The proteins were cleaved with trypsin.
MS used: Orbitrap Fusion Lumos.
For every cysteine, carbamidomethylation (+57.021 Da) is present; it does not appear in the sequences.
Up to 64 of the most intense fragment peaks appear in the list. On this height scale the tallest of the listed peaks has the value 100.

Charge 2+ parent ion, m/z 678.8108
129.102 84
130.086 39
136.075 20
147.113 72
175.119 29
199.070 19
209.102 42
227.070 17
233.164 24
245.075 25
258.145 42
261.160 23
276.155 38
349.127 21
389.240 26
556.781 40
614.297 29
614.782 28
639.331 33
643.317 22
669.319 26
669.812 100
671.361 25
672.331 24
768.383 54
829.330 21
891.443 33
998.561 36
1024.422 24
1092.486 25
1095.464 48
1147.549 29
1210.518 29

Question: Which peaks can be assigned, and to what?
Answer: 147.113 -> y1 +K; 276.155 -> y2 +E; 389.240 -> y3 +L; 639.331 -> y5 +SY; 768.383 -> y6 +E; 556.781 -> y9^2 +SEK; 614.297 -> y10^2 +D; 245.075 -> b2 +ED; 1210.518 -> b10; 129.102 -> y1-H2O; 130.086 -> y1-NH3; 258.145 -> y2-H2O; 227.070 -> b2-H2O; 669.812 -> p-H2O^2; 136.075 -> Imm-Y

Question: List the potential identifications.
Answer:
* EDSEKESYLEK [99%]